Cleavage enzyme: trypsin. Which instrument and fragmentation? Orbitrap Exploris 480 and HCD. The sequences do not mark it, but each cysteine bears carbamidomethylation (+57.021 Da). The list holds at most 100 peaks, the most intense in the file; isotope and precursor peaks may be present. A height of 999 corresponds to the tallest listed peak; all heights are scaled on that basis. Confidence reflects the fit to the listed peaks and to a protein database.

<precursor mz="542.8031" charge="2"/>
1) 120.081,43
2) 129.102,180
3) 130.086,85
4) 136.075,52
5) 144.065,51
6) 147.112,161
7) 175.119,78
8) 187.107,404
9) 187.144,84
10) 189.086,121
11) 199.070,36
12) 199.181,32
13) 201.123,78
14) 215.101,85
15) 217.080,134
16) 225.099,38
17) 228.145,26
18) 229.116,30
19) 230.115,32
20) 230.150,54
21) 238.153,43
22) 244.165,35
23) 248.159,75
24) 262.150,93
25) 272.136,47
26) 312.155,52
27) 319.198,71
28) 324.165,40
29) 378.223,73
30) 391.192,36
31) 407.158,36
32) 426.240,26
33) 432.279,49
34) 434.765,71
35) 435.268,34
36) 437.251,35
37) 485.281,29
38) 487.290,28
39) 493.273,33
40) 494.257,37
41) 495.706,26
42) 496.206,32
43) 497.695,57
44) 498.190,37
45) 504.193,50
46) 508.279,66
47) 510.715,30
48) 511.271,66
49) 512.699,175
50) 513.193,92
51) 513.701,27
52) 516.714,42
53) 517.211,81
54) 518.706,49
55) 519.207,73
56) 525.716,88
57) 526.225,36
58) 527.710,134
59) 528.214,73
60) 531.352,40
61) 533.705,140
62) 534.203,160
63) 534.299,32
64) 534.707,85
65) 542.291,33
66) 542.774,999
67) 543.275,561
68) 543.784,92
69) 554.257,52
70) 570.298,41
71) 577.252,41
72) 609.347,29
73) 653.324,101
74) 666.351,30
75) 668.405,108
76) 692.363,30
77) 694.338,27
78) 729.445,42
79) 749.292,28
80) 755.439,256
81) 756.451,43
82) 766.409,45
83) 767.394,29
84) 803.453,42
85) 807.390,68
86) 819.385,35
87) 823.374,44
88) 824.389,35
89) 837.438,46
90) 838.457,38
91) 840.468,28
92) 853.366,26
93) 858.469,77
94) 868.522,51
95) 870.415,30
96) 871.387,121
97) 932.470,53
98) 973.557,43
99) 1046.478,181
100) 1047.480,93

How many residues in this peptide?
It has 10 residues.

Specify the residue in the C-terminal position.
Lysine (K)

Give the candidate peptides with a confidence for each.
#1 DTISHVIATK (confidence 99%)

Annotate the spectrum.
{"755.439": "y7", "129.102": "y1-H2O", "147.112": "y1", "217.080": "b2", "189.086": "a2", "668.405": "y6", "653.324": "b6", "130.086": "y1-NH3", "248.159": "y2", "378.223": "y7++", "434.765": "y8++", "319.198": "y3", "230.150": "y2-H2O", "312.155": "b3-H2O", "554.257": "b5", "868.522": "y8", "432.279": "y4", "837.438": "b8", "766.409": "b7", "324.165": "int SHV", "531.352": "y5", "199.070": "b2-H2O", "437.251": "int ISHV", "435.268": "y8++ isotope", "485.281": "y9++"}

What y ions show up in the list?
y1, y2, y3, y4, y5, y6, y7, y8 and y9.